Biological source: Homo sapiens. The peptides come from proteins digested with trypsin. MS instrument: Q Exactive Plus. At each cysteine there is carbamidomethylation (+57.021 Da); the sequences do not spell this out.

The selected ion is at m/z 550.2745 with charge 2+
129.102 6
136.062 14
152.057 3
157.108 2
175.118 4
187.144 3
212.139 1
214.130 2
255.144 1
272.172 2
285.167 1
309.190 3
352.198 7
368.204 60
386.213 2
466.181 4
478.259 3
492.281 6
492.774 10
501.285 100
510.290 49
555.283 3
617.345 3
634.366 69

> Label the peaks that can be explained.
mz,ion
157.108,y1-18
175.118,y1
214.130,b2
255.144,y2-17
272.172,y2
285.167,b3
352.198,y3-17
368.204,b4-98
466.181,b4
501.285,prec-98^2
617.345,y6-17
634.366,y6

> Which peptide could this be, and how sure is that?
RGAT(+79.97)PPAPPR (confident, 99%)

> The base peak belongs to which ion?
The peak at m/z 501.285 belongs to prec-98^2, i.e. the whole peptide after loss of phosphoric acid.

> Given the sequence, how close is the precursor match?
The error is +0.8 ppm, given a calculated m/z of 550.2740.

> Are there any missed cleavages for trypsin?
The enzyme failed to cut after R1, giving a count of 1.